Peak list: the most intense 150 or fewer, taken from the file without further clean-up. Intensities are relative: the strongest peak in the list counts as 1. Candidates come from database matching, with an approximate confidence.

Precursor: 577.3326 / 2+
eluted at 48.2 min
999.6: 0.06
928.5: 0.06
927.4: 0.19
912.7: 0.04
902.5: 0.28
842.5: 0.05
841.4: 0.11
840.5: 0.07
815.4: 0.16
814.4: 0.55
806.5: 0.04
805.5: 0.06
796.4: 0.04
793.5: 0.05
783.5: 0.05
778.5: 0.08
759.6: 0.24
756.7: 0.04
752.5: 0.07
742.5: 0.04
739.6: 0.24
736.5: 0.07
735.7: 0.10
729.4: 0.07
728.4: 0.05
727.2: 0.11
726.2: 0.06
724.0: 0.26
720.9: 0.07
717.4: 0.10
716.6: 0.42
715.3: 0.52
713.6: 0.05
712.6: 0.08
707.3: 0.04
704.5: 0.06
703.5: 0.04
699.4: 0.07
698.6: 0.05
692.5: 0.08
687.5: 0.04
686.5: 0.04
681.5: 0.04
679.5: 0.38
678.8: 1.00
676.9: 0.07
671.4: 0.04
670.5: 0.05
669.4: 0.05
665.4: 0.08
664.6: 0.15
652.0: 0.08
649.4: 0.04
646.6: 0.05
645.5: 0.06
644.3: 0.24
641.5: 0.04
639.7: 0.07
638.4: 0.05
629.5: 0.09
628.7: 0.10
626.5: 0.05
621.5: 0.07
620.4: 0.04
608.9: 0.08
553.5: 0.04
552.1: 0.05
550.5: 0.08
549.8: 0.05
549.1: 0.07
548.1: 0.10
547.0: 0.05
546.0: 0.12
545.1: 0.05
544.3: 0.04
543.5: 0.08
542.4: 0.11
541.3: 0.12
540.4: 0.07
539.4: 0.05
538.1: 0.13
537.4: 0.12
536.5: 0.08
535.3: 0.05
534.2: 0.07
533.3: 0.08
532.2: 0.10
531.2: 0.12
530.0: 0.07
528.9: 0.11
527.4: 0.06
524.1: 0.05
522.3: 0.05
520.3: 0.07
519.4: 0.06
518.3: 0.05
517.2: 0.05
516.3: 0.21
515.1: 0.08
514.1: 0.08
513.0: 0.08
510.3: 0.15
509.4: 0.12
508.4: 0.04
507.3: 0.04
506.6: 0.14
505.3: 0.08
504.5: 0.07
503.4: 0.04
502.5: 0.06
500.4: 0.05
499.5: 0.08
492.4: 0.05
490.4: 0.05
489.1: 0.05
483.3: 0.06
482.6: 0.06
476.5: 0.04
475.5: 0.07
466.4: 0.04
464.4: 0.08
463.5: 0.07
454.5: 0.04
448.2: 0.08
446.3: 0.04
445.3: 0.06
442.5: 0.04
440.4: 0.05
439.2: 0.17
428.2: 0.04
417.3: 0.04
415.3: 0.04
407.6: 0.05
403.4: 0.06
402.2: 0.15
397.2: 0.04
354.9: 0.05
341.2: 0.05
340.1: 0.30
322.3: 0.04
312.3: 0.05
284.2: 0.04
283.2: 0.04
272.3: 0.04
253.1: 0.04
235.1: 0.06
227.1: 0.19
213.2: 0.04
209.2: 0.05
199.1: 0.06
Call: [Acetyl]-LAIVAQNPGTK
Estimated confidence: moderate, 80%
Assigned peaks: 402.2 is y4+, 516.3 is y5+, 644.3 is y6+, 715.3 is y7+, 814.4 is y8+, 927.4 is y9+, 464.4 is y9++, 227.1 is b2+, 340.1 is b3+, 439.2 is b4+, 510.3 is b5+, 638.4 is b6+, 796.4 is y8-H2O+, 209.2 is b2-H2O+, 199.1 is a2+, 440.4 is b4+ isotope, 517.2 is y5+ isotope, 645.5 is y6+ isotope, 815.4 is y8+ isotope, 928.5 is y9+ isotope

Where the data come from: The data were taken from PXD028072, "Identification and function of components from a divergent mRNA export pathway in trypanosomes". Source species: Trypanosoma cruzi Dm28c. The study looks for protein interactors of the mRNA export factors TcSub2 and TceIF4AIII in Trypanosoma cruzi, to find new parts of the trypanosome mRNA maturation and export machinery. Each bait purification is paired with a wild-type control purification. Recorded for this sample: strain: Dm28c; genotype: wild type. Protein cleavage by trypsin. The instrument used was LTQ Orbitrap XL ETD. Fragment masses are of low resolution, good to about 0.5 m/z.